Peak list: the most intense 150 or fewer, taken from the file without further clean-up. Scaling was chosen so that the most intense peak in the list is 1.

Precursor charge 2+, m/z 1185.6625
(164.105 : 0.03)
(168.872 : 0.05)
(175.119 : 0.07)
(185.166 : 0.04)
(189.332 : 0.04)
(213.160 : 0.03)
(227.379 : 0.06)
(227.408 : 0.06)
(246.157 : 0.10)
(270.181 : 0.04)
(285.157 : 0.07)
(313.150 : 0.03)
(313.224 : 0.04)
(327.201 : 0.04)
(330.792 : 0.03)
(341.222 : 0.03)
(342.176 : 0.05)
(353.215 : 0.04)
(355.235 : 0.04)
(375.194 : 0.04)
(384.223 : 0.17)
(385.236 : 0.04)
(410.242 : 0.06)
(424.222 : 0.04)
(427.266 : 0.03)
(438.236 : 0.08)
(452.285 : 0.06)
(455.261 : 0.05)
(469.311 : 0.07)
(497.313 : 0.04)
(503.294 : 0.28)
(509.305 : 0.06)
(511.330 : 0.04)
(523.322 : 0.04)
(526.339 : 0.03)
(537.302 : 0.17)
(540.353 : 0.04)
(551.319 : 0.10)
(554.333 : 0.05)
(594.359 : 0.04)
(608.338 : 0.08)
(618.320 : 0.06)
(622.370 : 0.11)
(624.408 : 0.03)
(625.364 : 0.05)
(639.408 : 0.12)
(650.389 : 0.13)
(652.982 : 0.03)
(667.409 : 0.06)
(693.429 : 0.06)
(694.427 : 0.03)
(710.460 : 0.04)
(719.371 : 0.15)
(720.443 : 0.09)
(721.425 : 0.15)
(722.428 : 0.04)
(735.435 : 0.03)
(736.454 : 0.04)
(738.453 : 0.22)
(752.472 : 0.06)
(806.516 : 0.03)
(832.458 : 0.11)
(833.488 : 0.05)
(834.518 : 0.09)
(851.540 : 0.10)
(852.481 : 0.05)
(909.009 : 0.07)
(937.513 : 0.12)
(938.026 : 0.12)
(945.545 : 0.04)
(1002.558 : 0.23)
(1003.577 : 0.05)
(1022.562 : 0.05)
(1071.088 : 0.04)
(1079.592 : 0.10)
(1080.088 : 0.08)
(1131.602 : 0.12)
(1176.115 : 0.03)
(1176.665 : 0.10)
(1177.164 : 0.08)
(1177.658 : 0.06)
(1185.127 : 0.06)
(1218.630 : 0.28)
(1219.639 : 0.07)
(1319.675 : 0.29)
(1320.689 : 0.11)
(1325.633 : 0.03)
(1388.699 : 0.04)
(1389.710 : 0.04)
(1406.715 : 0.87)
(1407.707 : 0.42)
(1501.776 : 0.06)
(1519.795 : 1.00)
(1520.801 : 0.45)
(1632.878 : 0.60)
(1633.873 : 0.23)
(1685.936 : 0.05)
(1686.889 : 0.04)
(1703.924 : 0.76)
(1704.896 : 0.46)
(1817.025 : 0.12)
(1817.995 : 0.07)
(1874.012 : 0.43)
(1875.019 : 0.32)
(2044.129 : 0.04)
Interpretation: VLNGLGIAILSTSEGLLTDKEAR
Estimated confidence: 0.99
Modifications: none; Molecular formula: C103H180N28O35; Calculated monoisotopic mass: 2369.3166 Da; Cleavages seen: 21 of 22; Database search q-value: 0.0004; Source protein: Small ribosomal subunit protein uS8 (rpsH, Q04MM2); Taxon: Streptococcus pneumoniae; Stretches of unproven order: V1-L2
Fragment ions:
ion	m/z
y14	1519.795
y13	1406.715
y16	1703.924
y15	1632.878
y14 isotope	1520.801
y18	1874.012
y13 isotope	1407.707
y18 isotope	1875.019
y12	1319.675
y4	503.294
y11	1218.630
y15 isotope	1633.873
y9	1002.558
b8	738.453
b4	384.223
b6-NH3	537.302
b8-NH3	721.425
y6	719.371
b7-NH3	650.389
y18++	937.513
y10	1131.602
y17	1817.025
y7	832.458
y12 isotope	1320.689
b9	851.540
y21++	1079.592
p-H2O++	1176.665
y2	246.157
b9-NH3	834.518
b8-H2O	720.443
p-H2O++ isotope	1177.164
y21++ isotope	1080.088
internal LNG	285.157
y11 isotope	1219.639
y1	175.119
a5	469.311
y17++	909.009
p-H2O++ 2nd isotope	1177.658
y5	618.320
b7	667.409
y14-H2O	1501.776
internal NGLG	342.176
b6	554.333
y20++	1022.562
y16-H2O	1685.936
b3	327.201
y3	375.194
y20	2044.129
a8	710.460
y8	945.545
b8-NH3 isotope	722.428
y16-NH3	1686.889
y13-NH3	1389.710
a2	185.166
internal LGIA	355.235
y13-H2O	1388.699
y21-NH3++	1071.088
b5	497.313
b2	213.160
internal GLGI	341.222
a6	526.339

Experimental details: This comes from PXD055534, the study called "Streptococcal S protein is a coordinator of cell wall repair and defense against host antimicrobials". Source organism: Streptococcus pneumoniae D39. Conditions of this sample: strain: D39; material: cell lysate; medium: C+Y medium; time: exponential phase (OD600 0.2); extract: GFP-Trap pull-down. The digesting enzyme was trypsin. Tandem mass spectra were obtained on Orbitrap Exploris 480.